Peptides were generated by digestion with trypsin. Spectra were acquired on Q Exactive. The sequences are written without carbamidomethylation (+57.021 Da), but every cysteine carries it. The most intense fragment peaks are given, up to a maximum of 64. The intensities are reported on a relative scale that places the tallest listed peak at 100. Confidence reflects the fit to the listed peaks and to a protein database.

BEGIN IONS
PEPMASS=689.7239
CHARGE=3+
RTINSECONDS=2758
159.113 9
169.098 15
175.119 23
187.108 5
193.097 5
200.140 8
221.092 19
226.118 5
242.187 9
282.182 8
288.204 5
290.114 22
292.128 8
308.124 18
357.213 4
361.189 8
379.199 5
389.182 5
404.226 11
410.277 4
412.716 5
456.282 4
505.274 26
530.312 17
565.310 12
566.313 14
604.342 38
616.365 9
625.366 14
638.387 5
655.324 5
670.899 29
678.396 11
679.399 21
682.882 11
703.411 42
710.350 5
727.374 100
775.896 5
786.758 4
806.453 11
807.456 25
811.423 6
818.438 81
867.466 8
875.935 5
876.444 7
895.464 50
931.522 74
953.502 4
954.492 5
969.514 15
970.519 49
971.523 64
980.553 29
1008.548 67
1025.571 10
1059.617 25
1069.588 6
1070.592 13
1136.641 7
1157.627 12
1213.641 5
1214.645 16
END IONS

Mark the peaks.
169.098: internal-PA, 175.119: y1, 200.140: a2, 242.187: internal-IK, 282.182: internal-PAI, 357.213: internal-KLD, 404.226: y4, 410.277: internal-PAIK, 412.716: b7^2+, 456.282: internal-KLDV, 505.274: y5, 530.312: y10^2+, 604.342: y6, 616.365: b11-H2O^2+, 625.366: b11^2+, 638.387: internal-PAIKLD, 670.899: y13^2+, 682.882: b12^2+, 703.411: y7, 710.350: b6-NH3, 727.374: b6, 818.438: y8, 867.466: a8, 895.464: b8, 931.522: y9, 980.553: a9, 1008.548: b9, 1059.617: y10, 1136.641: b10

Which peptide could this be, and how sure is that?
1) NLDRLDPAIKLDVVTGTAR (very strong)
Another precursor seems to contribute: YGSVYQINYLR (2+), giving 221.092: b2, 288.204: y2, 308.124: b3, 565.310: y4, 678.396: y5, 806.453: y6, 969.514: y7